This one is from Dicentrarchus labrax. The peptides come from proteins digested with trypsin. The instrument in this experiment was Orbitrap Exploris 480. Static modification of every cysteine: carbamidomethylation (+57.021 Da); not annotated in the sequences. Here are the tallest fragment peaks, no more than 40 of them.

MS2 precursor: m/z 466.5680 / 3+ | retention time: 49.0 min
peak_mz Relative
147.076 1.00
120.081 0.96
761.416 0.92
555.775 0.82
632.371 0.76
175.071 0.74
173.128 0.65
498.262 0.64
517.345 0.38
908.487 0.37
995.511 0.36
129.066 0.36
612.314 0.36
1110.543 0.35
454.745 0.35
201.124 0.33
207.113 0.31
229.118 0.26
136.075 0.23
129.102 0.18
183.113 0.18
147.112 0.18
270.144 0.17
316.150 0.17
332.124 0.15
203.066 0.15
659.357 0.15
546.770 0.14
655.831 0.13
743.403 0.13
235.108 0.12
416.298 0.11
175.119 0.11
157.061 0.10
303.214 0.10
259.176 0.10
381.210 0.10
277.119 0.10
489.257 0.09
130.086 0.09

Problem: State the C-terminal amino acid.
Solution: K, that is, lysine.

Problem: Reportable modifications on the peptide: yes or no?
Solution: No, there is none to report.

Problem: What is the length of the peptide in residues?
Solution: 12 residues in total.

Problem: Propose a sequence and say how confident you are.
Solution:
1) SSLDSFEDTLRK (0.99)

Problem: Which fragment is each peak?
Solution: y1 147.112, y2 303.214, y3 416.298, y4 517.345, y4²⁺ 259.176, y5 632.371, y6 761.416, y6²⁺ 381.210, y7 908.487, y7²⁺ 454.745, y8 995.511, y8²⁺ 498.262, y9 1110.543, y9²⁺ 555.775, y10²⁺ 612.314, y11²⁺ 655.831, b2 175.071, y1-H2O 129.102, y1-NH3 130.086, y6-H2O 743.403, y8-H2O²⁺ 489.257, y9-H2O²⁺ 546.770, b2-H2O 157.061, b3-H2O 270.144, a2 147.076, int. SL-CO 173.128, int. SL-H2O 183.113, int. SL 201.124, int. DS 203.066, int. SF-CO 207.113, int. LD 229.118, int. SF 235.108, int. FE 277.119, int. SLD 316.150, F immonium 120.081

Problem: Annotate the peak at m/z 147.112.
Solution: The ion y1 accounts for m/z 147.112: the last residue (K), charge 1+.

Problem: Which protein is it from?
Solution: Matrix metallopeptidase 30 (mmp30, A0A8C4EDA1), residues 57 to 68.

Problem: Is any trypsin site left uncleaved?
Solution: 1, C-terminal to R11.

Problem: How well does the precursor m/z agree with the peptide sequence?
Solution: With a calculated m/z of 466.5684, the error comes to -0.9 ppm.